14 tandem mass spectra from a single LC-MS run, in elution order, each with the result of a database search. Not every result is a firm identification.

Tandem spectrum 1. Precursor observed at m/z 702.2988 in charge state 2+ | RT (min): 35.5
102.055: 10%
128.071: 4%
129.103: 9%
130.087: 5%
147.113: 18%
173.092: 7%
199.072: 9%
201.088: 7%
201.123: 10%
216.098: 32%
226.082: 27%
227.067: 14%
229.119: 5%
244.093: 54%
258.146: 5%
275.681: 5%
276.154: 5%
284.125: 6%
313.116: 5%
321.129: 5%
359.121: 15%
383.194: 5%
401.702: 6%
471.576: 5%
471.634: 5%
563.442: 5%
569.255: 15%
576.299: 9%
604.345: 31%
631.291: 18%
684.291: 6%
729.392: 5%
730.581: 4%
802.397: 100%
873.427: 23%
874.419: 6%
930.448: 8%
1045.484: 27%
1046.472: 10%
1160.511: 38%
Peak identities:
m/z 147.11: y1 +K
m/z 276.15: y2 +E
m/z 576.30: y5 +NSV
m/z 802.40: y7 +PE
m/z 401.70: y7++
m/z 873.43: y8 +A
m/z 930.45: y9 +G
m/z 1045.48: y10 +N(deam)
m/z 1160.51: y11 +D
m/z 244.09: b2 +NE
m/z 359.12: b3 +D
m/z 129.10: y1-H2O
m/z 130.09: y1-NH3
m/z 258.15: y2-H2O
m/z 226.08: b2-H2O
m/z 227.07: b2-NH3
m/z 216.10: a2
m/z 201.12: VE-CO internal
m/z 229.12: VE internal
m/z 102.06: imm E
Suggested sequence: NEDN(deam)GAPENSVEK
Match probability: 99%
Modified residues: deamidation on N4
Formula: C55H86N16O27
Theoretical neutral mass: 1402.5848 Da
Protein match: La-related protein 4 (LARP4, Q71RC2)
Precursor neutral mass: 1402.583 Da

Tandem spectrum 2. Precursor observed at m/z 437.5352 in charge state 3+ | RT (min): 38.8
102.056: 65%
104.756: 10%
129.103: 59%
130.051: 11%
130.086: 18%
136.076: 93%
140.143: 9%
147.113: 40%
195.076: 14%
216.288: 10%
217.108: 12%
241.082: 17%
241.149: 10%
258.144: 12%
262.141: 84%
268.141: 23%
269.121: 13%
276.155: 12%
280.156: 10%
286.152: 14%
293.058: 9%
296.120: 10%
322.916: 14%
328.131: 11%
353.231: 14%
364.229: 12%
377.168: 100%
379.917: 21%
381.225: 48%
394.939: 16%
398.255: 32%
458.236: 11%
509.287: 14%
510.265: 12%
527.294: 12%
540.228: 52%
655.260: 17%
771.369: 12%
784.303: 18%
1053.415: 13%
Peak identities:
m/z 147.11: y1 +K
m/z 262.14: y2 +D
m/z 377.17: y3 +N(deam)
m/z 540.23: y4 +Y
m/z 655.26: y5 +D
m/z 328.13: y5++
m/z 784.30: y6 +E
m/z 286.15: b2 +ER
m/z 527.29: b4 +IQ
m/z 771.37: b6 +ED
m/z 129.10: y1-H2O
m/z 130.09: y1-NH3
m/z 268.14: b2-H2O
m/z 269.12: b2-NH3
m/z 381.23: b3-H2O
m/z 509.29: b4-H2O
m/z 510.27: b4-NH3
m/z 102.06: a1
m/z 398.26: RIQ internal
m/z 136.08: imm Y
Suggested sequence: ERIQEDYN(deam)DK
Match probability: 99%
Modified residues: deamidation on N8
Formula: C54H83N15O23
Theoretical neutral mass: 1309.5786 Da
Protein match: Gamma-tubulin complex component 2 (TUBGCP2, Q9BSJ2)
Precursor neutral mass: 1309.584 Da

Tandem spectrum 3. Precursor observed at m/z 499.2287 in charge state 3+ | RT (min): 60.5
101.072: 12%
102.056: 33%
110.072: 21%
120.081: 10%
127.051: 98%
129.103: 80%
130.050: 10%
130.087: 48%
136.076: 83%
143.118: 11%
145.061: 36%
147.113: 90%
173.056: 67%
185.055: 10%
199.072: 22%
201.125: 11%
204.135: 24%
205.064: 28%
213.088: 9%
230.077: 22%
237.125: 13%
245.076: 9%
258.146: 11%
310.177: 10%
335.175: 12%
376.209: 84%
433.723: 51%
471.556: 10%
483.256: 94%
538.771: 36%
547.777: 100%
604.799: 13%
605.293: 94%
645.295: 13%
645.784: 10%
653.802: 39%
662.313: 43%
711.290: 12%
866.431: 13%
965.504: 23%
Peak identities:
m/z 147.11: y1 +K
m/z 310.18: y2 +Y
m/z 376.21: y6++
m/z 866.43: y7 +D
m/z 433.72: y7++
m/z 965.50: y8 +V
m/z 483.26: y8++
m/z 547.78: y9++ +E
m/z 605.29: y10++ +N(deam)
m/z 662.31: y11++ +N
m/z 173.06: b2 +GD
m/z 129.10: y1-H2O
m/z 130.09: y1-NH3
m/z 538.77: y9-H2O++
m/z 653.80: y11-NH3++
m/z 145.06: a2
m/z 230.08: DN internal
m/z 245.08: N(deam)E internal
m/z 102.06: imm E
m/z 136.08: imm Y
Suggested sequence: GDNN(deam)EVDDRGLYK
Match probability: 55%
Also possible: GDN(deam)NEVDDRGLYK (confidence 40%)
The fragments leave the site open.
Protein match: Signal peptidase complex catalytic subunit SEC11C (SEC11C, Q9BY50)
Precursor neutral mass: 1494.664 Da

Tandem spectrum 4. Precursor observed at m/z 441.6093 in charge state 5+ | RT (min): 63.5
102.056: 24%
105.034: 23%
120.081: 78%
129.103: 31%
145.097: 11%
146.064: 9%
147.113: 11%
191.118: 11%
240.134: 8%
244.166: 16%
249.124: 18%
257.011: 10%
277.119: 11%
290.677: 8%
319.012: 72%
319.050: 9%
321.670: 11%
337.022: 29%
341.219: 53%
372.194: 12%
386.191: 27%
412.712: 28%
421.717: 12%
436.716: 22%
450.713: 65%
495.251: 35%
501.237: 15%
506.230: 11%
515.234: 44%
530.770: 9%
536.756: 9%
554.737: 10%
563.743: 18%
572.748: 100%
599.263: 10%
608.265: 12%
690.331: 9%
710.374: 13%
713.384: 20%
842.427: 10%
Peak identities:
m/z 147.11: y1 +K
m/z 244.17: y2 +P
m/z 341.22: y3 +P
m/z 713.38: y6 +DEK
m/z 842.43: y7 +E
m/z 421.72: y7++
m/z 495.25: y8++ +F
m/z 530.77: y9++ +A
m/z 321.67: b5++
m/z 386.19: b6++ +E
m/z 450.71: b7++ +E
m/z 515.23: b8++ +E
m/z 572.75: b9++ +D
m/z 608.27: b10++ +A
m/z 129.10: y1-H2O
m/z 290.68: y5-H2O++
m/z 412.71: y7-H2O++
m/z 506.23: b8-H2O++
m/z 563.74: b9-H2O++
m/z 599.26: b10-H2O++
m/z 249.12: FE-CO internal
m/z 277.12: FE internal
m/z 102.06: imm E
m/z 120.08: imm F
Suggested sequence: ARREEEEEDAFEDEKPPK
Match probability: 99%
Modified residues: none
Formula: C92H142N26O37
Theoretical neutral mass: 2203.0029 Da
Protein match: DNA repair protein complementing XP-C cells (XPC, Q01831)
Precursor neutral mass: 2203.010 Da

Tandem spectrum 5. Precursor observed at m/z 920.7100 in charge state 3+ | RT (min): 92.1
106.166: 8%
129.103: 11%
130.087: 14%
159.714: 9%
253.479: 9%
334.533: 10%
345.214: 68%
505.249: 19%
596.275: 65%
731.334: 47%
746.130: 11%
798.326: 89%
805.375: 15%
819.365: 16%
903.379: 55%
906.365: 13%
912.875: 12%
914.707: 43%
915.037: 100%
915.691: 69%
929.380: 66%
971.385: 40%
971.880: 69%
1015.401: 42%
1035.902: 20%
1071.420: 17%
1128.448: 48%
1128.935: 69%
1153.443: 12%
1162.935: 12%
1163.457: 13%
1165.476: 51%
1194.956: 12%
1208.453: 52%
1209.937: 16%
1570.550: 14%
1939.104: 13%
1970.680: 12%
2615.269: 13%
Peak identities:
m/z 345.21: y3 +PTK
m/z 505.25: y4 +C(cam)
m/z 819.37: y7 +EAN
m/z 596.28: y10++ +RTD
m/z 798.33: y13++ +C(cam)ED
m/z 929.38: y15++ +FD
m/z 1015.40: y17++ +GD
m/z 731.33: b5
m/z 903.38: b7 +GD
m/z 1165.48: b9 +FD
m/z 971.39: b15++
m/z 1035.90: b16++ +E
m/z 1071.42: b17++ +A
m/z 1128.45: b18++ +N
m/z 1208.45: b19++ +C(cam)
m/z 129.10: y1-H2O
m/z 130.09: y1-NH3
m/z 914.71: precursor-H2O+++
m/z 915.04: precursor-NH3+++
m/z 971.88: b15++ 13C
Suggested sequence: LWRC(cam)DGDFDC(cam)EDRTDEANC(cam)PTK
Match probability: 90%
Modified residues: carbamidomethylation on C4, carbamidomethylation on C10 and carbamidomethylation on C19
Formula: C111H166N34O43S3
Theoretical neutral mass: 2759.1010 Da
Protein match: Basement membrane-specific heparan sulfate proteoglycan core protein (HSPG2, P98160)
Precursor neutral mass: 2759.108 Da

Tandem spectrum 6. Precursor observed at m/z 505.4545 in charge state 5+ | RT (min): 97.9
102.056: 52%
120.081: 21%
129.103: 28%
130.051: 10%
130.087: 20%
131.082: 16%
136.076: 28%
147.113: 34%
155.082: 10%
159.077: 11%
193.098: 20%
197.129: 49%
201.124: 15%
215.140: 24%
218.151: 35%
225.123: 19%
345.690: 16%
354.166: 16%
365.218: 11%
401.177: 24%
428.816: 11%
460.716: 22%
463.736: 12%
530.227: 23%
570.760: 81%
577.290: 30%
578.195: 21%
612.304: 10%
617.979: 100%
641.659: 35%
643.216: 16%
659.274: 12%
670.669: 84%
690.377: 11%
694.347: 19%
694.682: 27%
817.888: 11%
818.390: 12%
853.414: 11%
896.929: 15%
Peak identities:
m/z 147.11: y1 +K
m/z 218.15: y2 +A
m/z 617.98: y15+++
m/z 641.66: y16+++ +A
m/z 670.67: y17+++ +S
m/z 694.35: y18+++ +A
m/z 129.10: y1-H2O
m/z 130.09: y1-NH3
m/z 201.12: y2-NH3
m/z 225.12: b2-H2O
m/z 354.17: b3-H2O
m/z 102.06: a1
m/z 215.14: a2
m/z 131.08: AS-CO internal
m/z 159.08: AS internal
m/z 694.68: y18+++ 13C
Suggested sequence: ELEAASAPEERTRLHDELEEAK
Match probability: 90%
Modified residues: none
Formula: C105H171N31O41
Theoretical neutral mass: 2522.2249 Da
Protein match: Eukaryotic translation initiation factor 4 gamma 3 (EIF4G3, O43432)
Precursor neutral mass: 2522.236 Da

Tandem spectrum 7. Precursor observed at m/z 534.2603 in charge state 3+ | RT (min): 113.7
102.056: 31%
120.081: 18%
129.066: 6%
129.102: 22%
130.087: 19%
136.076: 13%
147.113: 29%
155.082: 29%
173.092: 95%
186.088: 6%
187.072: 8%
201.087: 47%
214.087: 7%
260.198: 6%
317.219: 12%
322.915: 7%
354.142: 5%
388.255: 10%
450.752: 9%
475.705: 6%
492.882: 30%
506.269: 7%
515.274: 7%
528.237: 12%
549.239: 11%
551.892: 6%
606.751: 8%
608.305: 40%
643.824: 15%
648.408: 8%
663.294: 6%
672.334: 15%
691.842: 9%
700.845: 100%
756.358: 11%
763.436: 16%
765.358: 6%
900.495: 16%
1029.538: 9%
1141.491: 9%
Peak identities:
m/z 147.11: y1 +K
m/z 260.20: y2 +L
m/z 317.22: y3 +G
m/z 388.26: y4 +A
m/z 648.41: y6 +LF
m/z 763.44: y7 +D
m/z 900.50: y8 +H
m/z 450.75: y8++
m/z 1029.54: y9 +E
m/z 515.27: y9++
m/z 608.31: y11++ +GE
m/z 643.82: y12++ +A
m/z 672.33: y13++ +G
m/z 700.85: y14++ +G
m/z 201.09: b2 +AE
m/z 129.10: y1-H2O
m/z 130.09: y1-NH3
m/z 506.27: y9-H2O++
m/z 691.84: y14-H2O++
m/z 756.36: y15-H2O++
m/z 173.09: a2
m/z 129.07: GA internal
m/z 186.09: GGA internal
m/z 187.07: EG internal
m/z 102.06: imm E
m/z 120.08: imm F
Suggested sequence: AEGGAGEEHDLFAGLK
Match probability: 99%
Modified residues: none
Formula: C69H105N19O25
Theoretical neutral mass: 1599.7529 Da
Protein match: Zinc finger SWIM domain-containing protein 8 (ZSWIM8, A7E2V4)
Precursor neutral mass: 1599.759 Da

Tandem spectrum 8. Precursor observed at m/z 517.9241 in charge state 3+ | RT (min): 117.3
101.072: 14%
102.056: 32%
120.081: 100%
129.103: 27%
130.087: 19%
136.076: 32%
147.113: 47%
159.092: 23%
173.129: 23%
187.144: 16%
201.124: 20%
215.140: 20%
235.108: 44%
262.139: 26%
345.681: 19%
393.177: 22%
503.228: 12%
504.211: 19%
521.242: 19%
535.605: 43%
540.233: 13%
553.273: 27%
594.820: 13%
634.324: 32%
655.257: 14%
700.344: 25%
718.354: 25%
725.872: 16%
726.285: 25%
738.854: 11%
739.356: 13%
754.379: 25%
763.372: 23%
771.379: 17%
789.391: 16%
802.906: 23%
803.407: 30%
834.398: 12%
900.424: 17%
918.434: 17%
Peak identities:
m/z 147.11: y1 +K
m/z 262.14: y2 +D
m/z 393.18: y3 +M
m/z 521.24: y4 +Q
m/z 634.32: y5 +L
m/z 763.37: y6 +E
m/z 834.40: y7 +A
m/z 718.35: b6
m/z 789.39: b7 +A
m/z 918.43: b8 +E
m/z 129.10: y1-H2O
m/z 130.09: y1-NH3
m/z 503.23: y4-H2O
m/z 504.21: y4-NH3
m/z 553.27: b5-H2O
m/z 700.34: b6-H2O
m/z 771.38: b7-H2O
m/z 900.42: b8-H2O
m/z 102.06: a1
m/z 215.14: a2
m/z 101.07: imm Q
m/z 120.08: imm F
Suggested sequence: EIRDGFAELQMDK
Match probability: 99%
Modified residues: none
Formula: C66H106N18O23S
Theoretical neutral mass: 1550.7399 Da
Protein match: Plexin-C1 (PLXNC1, O60486)
Precursor neutral mass: 1550.750 Da

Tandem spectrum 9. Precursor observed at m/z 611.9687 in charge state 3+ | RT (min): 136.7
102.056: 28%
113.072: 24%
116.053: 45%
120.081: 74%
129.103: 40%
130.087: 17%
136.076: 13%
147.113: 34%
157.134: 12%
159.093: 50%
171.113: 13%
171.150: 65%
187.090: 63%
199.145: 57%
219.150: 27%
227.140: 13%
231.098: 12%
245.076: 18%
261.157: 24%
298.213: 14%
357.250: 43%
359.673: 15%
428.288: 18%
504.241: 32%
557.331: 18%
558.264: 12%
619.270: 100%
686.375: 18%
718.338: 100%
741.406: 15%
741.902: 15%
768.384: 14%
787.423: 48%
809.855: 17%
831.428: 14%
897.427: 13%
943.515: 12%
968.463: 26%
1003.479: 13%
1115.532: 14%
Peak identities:
m/z 147.11: y1 +K
m/z 261.16: y2 +N
m/z 504.24: y4 +NE
m/z 619.27: y5 +N(deam)
m/z 718.34: y6 +V
m/z 359.67: y6++
m/z 831.43: y7 +I
m/z 199.15: b2 +VV
m/z 298.21: b3 +V
m/z 1003.48: b9
m/z 129.10: y1-H2O
m/z 130.09: y1-NH3
m/z 187.09: y3-NH3++
m/z 171.15: a2
m/z 171.11: VA internal
m/z 245.08: DE internal
m/z 102.06: imm E
m/z 120.08: imm F
Suggested sequence: VVVAENFDEIVN(deam)NENK
Match probability: 95%
Modified residues: deamidation on N12
Formula: C79H124N20O30
Theoretical neutral mass: 1832.8792 Da
Protein match: Protein disulfide-isomerase A3 (PDIA3, P30101)
Precursor neutral mass: 1832.884 Da

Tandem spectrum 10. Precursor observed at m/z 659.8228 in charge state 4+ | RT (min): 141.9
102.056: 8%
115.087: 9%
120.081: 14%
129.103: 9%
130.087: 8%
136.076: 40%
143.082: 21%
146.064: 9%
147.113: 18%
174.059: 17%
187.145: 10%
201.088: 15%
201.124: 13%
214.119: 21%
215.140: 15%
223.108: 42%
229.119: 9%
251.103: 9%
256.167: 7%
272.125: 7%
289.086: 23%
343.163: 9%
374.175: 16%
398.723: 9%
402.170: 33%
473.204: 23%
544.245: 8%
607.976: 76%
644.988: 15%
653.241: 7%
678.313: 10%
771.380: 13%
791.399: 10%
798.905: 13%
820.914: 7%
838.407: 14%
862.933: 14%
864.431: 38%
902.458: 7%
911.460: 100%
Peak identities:
m/z 147.11: y1 +K
m/z 798.91: y14++
m/z 862.93: y16++ +GA
m/z 911.46: y17++ +P
m/z 607.98: y17+++
m/z 174.06: b1 +(ac)-M
m/z 289.09: b2 +D
m/z 402.17: b3 +L
m/z 473.20: b4 +A
m/z 544.25: b5 +A
m/z 129.10: y1-H2O
m/z 130.09: y1-NH3
m/z 902.46: y17-H2O++
m/z 146.06: a1
m/z 374.18: a3
m/z 115.09: AA-CO internal
m/z 143.08: AA internal
m/z 201.09: AE internal
m/z 201.12: DL-CO internal
m/z 214.12: AAA internal
m/z 229.12: DL internal
m/z 256.17: LAA internal
m/z 272.13: AAE internal
m/z 343.16: AAAE internal
m/z 102.06: imm E
Suggested sequence: (ac)-MDLAAAAEPGAGSQHLEVRDEVAEK
Match probability: 90%
Modified residues: acetylation on the N-terminus
Formula: C110H178N32O41S
Theoretical neutral mass: 2635.2548 Da
Protein match: DNA replication licensing factor MCM6 (MCM6, Q14566)
Precursor neutral mass: 2635.262 Da

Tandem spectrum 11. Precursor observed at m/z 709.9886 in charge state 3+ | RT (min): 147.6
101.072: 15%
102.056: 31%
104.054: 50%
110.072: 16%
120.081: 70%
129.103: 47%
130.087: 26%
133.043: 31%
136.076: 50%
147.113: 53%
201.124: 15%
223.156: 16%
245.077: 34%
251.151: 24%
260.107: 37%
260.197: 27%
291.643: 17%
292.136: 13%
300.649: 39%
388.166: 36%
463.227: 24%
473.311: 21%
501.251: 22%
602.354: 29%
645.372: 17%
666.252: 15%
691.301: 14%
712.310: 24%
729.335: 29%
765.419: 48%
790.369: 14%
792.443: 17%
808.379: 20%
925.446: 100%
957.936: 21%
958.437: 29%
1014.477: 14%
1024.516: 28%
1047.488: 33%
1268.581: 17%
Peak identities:
m/z 147.11: y1 +K
m/z 260.20: y2 +L
m/z 473.31: y4 +NV
m/z 602.35: y5 +E
m/z 765.42: y6 +Y
m/z 925.45: y7 +C(cam)
m/z 463.23: y7++
m/z 1024.52: y8 +V
m/z 1268.58: y10 +DE
m/z 260.11: b2 +MQ
m/z 388.17: b3 +Q
m/z 501.25: b4 +L
m/z 729.34: b6 +NN
m/z 129.10: y1-H2O
m/z 130.09: y1-NH3
m/z 712.31: b6-NH3
m/z 245.08: DE internal
m/z 101.07: imm Q
m/z 102.06: imm E
m/z 104.05: imm M
m/z 133.04: imm C(cam)
m/z 136.08: imm Y
Suggested sequence: MQQLNNMDEVC(cam)YENVLK
Match probability: 99%
Modified residues: carbamidomethylation on C11
Formula: C88H142N24O31S3
Theoretical neutral mass: 2126.9435 Da
Protein match: Activating signal cointegrator 1 complex subunit 3 (ASCC3, Q8N3C0)
Precursor neutral mass: 2126.944 Da

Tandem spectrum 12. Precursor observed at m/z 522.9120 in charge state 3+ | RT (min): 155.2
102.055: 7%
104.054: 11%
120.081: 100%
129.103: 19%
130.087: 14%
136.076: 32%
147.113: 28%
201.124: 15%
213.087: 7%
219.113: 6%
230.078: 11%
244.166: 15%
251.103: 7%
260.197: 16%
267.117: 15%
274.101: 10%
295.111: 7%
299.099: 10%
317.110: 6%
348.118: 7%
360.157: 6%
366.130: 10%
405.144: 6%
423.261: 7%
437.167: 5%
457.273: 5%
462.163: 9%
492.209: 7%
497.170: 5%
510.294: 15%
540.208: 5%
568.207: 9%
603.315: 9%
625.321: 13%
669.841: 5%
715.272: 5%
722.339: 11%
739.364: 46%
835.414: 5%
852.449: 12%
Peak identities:
m/z 147.11: y1 +K
m/z 260.20: y2 +L
m/z 423.26: y3 +Y
m/z 510.29: y4 +S
m/z 625.32: y5 +D
m/z 739.36: y6 +N
m/z 852.45: y7 +L
m/z 295.11: b2 +MY
m/z 497.17: b4 +SD
m/z 568.21: b5 +A
m/z 715.27: b6 +F
m/z 129.10: y1-H2O
m/z 130.09: y1-NH3
m/z 722.34: y6-NH3
m/z 835.41: y7-NH3
m/z 267.12: a2
m/z 219.11: AF internal
m/z 230.08: ND internal
m/z 251.10: YS internal
m/z 299.10: NDS-H2O internal
m/z 317.11: NDS internal
m/z 348.12: YSD-H2O internal
m/z 366.13: YSD internal
m/z 437.17: YSDA internal
m/z 104.05: imm M
m/z 120.08: imm F
m/z 136.08: imm Y
Suggested sequence: MYSDAFLNDSYLK
Match probability: 99%
Modified residues: none
Formula: C71H103N15O23S
Theoretical neutral mass: 1565.7072 Da
Precursor neutral mass: 1565.714 Da

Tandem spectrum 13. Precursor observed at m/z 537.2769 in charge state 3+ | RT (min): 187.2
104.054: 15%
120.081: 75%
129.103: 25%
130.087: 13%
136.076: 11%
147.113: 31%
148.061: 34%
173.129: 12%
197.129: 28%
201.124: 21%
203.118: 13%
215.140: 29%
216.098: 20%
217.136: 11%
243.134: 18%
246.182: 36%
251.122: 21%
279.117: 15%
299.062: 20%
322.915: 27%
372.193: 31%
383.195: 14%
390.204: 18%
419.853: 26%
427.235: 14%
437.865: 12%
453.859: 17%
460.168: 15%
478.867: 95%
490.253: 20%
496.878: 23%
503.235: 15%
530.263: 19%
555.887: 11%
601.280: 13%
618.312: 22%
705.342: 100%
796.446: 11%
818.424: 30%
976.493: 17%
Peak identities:
m/z 147.11: y1 +K
m/z 246.18: y2 +V
m/z 490.25: y4 +ED
m/z 618.31: y5 +Q
m/z 705.34: y6 +S
m/z 818.42: y7 +L
m/z 976.49: y9 +SA
m/z 243.13: b2 +EI
m/z 390.20: b3 +F
m/z 129.10: y1-H2O
m/z 130.09: y1-NH3
m/z 601.28: y5-NH3
m/z 372.19: b3-H2O
m/z 503.24: b4-H2O
m/z 215.14: a2
m/z 173.13: LS-CO internal
m/z 201.12: LS internal
m/z 216.10: SQ internal
m/z 251.12: FM-CO internal
m/z 279.12: FM internal
m/z 460.17: SQED internal
m/z 104.05: imm M
m/z 120.08: imm F
Suggested sequence: EIFMLSALSQEDVK
Match probability: 99%
Modified residues: none
Formula: C71H116N16O24S
Theoretical neutral mass: 1608.8069 Da
Protein match: GTPase Era, mitochondrial (ERAL1, O75616)
Precursor neutral mass: 1608.809 Da

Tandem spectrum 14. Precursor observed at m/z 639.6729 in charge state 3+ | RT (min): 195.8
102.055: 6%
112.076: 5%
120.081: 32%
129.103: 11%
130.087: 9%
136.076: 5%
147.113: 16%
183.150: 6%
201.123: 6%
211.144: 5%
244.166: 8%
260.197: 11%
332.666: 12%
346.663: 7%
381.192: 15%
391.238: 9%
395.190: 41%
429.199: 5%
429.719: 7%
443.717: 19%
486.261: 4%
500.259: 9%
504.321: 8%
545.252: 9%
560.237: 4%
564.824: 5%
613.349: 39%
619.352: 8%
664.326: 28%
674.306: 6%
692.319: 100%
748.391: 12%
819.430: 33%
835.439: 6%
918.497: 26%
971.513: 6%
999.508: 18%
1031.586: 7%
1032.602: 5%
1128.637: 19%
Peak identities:
m/z 147.11: y1 +K
m/z 260.20: y2 +L
m/z 391.24: y3 +M
m/z 504.32: y4 +I
m/z 619.35: y5 +D
m/z 748.39: y6 +E
m/z 819.43: y7 +A
m/z 918.50: y8 +V
m/z 1031.59: y9 +L
m/z 1128.64: y10 +P
m/z 564.82: y10++
m/z 613.35: y11++ +P
m/z 545.25: b5
m/z 692.32: b6 +F
m/z 346.66: b6++
m/z 395.19: b7++ +P
m/z 443.72: b8++ +P
m/z 999.51: b9 +L
m/z 500.26: b9++
m/z 129.10: y1-H2O
m/z 130.09: y1-NH3
m/z 674.31: b6-H2O
m/z 102.06: a1
m/z 664.33: a6
m/z 971.51: a9
m/z 183.15: PL-CO internal
m/z 211.14: PL internal
m/z 429.20: AEDI internal
m/z 120.08: imm F
Suggested sequence: ERMAGFPPLVAEDIMLK
Match probability: 99%
Modified residues: none
Formula: C86H141N21O24S2
Theoretical neutral mass: 1915.9900 Da
Protein match: Nitric oxide-associated protein 1 (NOA1, Q8NC60)
Precursor neutral mass: 1915.997 Da

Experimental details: The biological material was derived from Homo sapiens. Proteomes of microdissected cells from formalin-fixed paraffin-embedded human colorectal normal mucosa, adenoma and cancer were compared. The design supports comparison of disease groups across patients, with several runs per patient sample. Conditions of this sample: material: colorectal tissue, microdissected cells (FFPE); clinical group: adenoma. Cleavage enzyme: trypsin. The method of fragmentation was HCD.